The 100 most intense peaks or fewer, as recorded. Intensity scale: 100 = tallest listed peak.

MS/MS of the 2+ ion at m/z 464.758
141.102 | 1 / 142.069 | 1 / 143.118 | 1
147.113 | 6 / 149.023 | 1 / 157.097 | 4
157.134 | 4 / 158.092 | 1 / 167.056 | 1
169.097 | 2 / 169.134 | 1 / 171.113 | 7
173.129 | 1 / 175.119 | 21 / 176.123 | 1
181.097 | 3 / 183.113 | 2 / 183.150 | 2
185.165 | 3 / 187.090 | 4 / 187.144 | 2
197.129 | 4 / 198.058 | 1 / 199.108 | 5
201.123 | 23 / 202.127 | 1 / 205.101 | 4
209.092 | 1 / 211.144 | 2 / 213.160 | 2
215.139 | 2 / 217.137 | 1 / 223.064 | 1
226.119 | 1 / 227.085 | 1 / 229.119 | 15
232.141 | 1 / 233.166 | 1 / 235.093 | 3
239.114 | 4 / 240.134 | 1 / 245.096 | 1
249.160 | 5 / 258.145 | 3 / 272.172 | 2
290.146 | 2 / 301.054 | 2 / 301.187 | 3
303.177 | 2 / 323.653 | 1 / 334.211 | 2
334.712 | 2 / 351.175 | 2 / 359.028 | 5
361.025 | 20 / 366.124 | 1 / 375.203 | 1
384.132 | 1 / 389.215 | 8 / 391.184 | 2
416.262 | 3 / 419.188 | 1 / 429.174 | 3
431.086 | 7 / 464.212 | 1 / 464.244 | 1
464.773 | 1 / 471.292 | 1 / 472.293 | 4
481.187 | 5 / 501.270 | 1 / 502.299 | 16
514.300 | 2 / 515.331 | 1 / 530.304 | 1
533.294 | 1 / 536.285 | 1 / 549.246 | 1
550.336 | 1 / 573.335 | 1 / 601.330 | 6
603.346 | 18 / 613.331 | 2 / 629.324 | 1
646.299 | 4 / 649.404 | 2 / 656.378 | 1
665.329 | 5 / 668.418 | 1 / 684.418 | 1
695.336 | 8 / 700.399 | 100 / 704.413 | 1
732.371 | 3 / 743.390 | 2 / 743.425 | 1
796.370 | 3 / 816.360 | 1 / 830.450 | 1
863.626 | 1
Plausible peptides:
#1 VEPTLVDR 99%
PTMs: none | Theoretical neutral mass: 927.5025 Da | Intensity explained: 55%
Peak identities: {"158.092": "y1-NH3", "171.113": "internal-PT-CO", "175.119": "y1", "176.123": "y1 isotope", "181.097": "internal-PT-H2O", "185.165": "internal-LV-CO", "187.144": "internal-TL-CO", "197.129": "internal-TL-H2O", "199.108": "internal-PT", "201.123": "a2", "202.127": "a2 isotope", "213.160": "internal-LV", "215.139": "internal-TL", "229.119": "b2", "290.146": "y2", "389.215": "y3", "502.299": "y4", "603.346": "y5", "700.399": "y6"}

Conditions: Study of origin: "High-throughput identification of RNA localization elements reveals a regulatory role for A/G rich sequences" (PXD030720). Sampled organism(s): Mus musculus. Sample conditions: material: RNA pull-down eluate from differentiated neuronal cell lysate; extract: desthiobiotinylated RNA affinity purification. Peptides were produced with trypsin as the protease. Mass spectrometer used: Q Exactive HF. Fragments with a clear isotope pattern were recalculated as singly charged ions.